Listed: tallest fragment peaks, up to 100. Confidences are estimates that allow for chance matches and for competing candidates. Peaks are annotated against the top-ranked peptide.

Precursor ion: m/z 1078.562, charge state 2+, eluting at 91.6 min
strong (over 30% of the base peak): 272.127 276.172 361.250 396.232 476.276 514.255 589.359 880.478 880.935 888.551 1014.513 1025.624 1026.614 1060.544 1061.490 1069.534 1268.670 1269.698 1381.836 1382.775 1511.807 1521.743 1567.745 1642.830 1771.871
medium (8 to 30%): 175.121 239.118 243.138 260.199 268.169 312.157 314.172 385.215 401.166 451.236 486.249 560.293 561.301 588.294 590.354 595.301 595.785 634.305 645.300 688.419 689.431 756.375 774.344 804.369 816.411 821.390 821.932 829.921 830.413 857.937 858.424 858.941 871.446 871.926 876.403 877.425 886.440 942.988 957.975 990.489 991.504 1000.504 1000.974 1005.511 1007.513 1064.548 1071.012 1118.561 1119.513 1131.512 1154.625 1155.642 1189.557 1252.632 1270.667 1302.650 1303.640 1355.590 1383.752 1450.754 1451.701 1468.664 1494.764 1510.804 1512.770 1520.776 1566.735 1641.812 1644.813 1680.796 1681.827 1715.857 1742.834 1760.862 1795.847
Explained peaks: 260.199 -> y2; 272.127 -> b3; 314.172 -> internal AEL; 361.250 -> y3; 385.215 -> b4; 476.276 -> y4; 514.255 -> b5; 589.359 -> y5; 645.300 -> b6; 688.419 -> y6; 774.344 -> b7; 821.932 -> y14^2+; 877.425 -> y15-18^2+; 886.440 -> y15^2+; 888.551 -> y8; 942.988 -> y16^2+; 1005.511 -> b18^2+; 1007.513 -> y17^2+; 1025.624 -> y9; 1069.534 -> parent-18^2+; 1131.512 -> b10; 1154.625 -> y10; 1252.632 -> y11-17; 1269.698 -> y11; 1355.590 -> b12; 1382.775 -> y12; 1468.664 -> b13; 1494.764 -> y13-17; 1511.807 -> y13; 1567.745 -> b14; 1642.830 -> y14; 1680.796 -> b15; 1771.871 -> y15; 1795.847 -> b16
Possible sequences: {"AAELEMELN[+0.9840]EHSLVIDTLK": "65%"}

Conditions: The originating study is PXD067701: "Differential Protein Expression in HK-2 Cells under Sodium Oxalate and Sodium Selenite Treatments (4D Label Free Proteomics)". Material from Homo sapiens was analysed. Recorded for this sample: strain: HK-2; material: cells. The digest was prepared with trypsin. Instrument: Q Exactive; fragmentation: HCD.